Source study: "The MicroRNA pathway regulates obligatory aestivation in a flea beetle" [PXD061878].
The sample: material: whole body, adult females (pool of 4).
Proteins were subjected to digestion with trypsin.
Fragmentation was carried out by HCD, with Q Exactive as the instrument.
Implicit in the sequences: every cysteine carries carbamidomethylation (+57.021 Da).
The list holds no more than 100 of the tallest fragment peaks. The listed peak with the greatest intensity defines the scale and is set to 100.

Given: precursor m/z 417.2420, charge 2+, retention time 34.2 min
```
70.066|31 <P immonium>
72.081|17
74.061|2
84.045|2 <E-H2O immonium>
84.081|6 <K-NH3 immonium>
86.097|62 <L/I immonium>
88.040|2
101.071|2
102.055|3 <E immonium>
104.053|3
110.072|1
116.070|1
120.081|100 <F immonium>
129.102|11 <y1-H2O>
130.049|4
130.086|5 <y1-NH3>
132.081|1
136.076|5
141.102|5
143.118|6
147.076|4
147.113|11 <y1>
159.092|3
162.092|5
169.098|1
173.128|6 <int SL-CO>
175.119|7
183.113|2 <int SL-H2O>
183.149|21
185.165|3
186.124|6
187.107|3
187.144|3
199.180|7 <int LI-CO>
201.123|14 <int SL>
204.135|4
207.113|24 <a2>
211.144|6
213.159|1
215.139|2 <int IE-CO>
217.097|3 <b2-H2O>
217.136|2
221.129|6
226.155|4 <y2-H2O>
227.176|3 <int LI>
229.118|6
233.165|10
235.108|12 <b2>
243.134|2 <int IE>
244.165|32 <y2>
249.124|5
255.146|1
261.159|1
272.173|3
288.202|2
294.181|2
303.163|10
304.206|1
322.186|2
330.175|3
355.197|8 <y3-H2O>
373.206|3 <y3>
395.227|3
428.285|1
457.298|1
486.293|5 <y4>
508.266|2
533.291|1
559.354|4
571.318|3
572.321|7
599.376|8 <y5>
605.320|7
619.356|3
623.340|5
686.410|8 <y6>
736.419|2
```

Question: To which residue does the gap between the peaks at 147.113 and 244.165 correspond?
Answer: Here the gap is 97.052, a match for proline (P) with its residue mass of 97.053.

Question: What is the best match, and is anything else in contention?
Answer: FSLIEPK, almost certain

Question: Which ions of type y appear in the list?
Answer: y1, y2, y3, y4, y5 and y6.